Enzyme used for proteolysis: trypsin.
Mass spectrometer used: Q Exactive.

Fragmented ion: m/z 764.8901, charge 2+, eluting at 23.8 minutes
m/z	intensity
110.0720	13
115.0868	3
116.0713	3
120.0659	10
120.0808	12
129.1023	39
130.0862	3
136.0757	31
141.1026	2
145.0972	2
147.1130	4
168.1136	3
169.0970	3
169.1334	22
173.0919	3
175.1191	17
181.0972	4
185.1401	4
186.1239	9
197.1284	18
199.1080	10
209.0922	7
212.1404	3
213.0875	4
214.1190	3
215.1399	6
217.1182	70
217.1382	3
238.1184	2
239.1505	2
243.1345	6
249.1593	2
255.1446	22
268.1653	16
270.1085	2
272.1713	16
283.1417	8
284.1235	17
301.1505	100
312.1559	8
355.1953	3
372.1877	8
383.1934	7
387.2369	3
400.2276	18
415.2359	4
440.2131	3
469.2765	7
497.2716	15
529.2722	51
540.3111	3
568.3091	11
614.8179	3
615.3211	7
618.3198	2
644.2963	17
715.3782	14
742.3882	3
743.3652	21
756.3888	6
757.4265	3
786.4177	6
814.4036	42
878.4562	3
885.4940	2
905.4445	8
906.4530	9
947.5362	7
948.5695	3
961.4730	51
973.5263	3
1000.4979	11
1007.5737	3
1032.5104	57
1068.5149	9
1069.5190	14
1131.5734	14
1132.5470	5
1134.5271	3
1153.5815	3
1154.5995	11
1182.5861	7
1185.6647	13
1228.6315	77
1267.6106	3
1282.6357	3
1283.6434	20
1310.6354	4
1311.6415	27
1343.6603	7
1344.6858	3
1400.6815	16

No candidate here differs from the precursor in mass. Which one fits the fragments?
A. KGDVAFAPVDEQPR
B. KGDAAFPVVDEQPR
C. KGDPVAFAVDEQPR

The answer is C. Matched ions (b and y): 16 for A, 16 for B and 20 for C.

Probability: 0.99
Ions assigned: 301.15 b3, 1228.63 y11, 1032.51 y9, 961.47 y8, 529.27 y4, 814.40 y7, 255.14 y2-NH3, 169.13 PV-CO internal, 743.37 y6, 400.23 y3, 197.13 PV internal, 175.12 y1, 284.12 b3-NH3, 644.30 y5, 1400.68 y13, 268.17 PVA internal, 272.17 y2, 497.27 b5, 715.38 b7, 1131.57 y10, 120.08 imm F, 568.31 b6, 186.12 b2, 283.14 b3-H2O, 312.16 DPV internal, 383.19 DPVA internal, 1343.66 y12, 469.28 a5, 786.42 b8, 213.09 DP internal, 415.24 PVAF internal, 614.82 y11(2+), 169.10 b2-NH3, 168.11 b2-H2O, 540.31 a6, 270.11 GDP internal